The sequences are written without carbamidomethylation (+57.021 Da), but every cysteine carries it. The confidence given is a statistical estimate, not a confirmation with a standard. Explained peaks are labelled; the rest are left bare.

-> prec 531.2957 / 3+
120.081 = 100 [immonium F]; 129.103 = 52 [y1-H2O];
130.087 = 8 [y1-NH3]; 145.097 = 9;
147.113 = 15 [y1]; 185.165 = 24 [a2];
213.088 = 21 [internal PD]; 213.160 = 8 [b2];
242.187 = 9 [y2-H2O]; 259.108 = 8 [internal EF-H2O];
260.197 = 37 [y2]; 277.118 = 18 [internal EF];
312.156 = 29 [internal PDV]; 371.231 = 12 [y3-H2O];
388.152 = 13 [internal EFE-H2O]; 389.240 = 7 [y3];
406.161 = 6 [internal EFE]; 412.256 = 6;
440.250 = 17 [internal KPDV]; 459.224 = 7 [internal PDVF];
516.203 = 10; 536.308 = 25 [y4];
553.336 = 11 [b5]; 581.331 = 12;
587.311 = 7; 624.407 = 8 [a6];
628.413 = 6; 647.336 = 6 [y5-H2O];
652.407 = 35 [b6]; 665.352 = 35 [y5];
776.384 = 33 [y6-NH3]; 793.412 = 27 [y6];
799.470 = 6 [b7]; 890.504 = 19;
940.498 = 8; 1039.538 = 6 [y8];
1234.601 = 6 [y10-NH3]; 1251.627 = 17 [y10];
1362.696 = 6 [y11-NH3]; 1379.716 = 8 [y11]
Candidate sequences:
1. VLKPDVFQEFELK (firm, 99%)
Molecular formula: C76H118N16O21
Mass error: -0.3 ppm
Intensity explained: 89%
Bonds covered: 10 of 12
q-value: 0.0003
Protein match: NADH-cytochrome b5 reductase (SMACR_08879, A0A8S9A0G8)
Residues: 57-69
Protein's organism: Sordaria macrospora
Precursor neutral mass: 1590.865 Da

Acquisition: The material is from Sordaria macrospora. Experimental condition: material: mycelium; medium: biomalt maize medium (BMM), liquid; time: 3 days growth; extract: anti-TagRFP-T pulldown, in-gel tryptic digest. Protein cleavage by trypsin. The instrument used was Q Exactive HF. These are deconvoluted peaks, so an ion of higher charge, the precursor included, can appear at its 1+ m/z.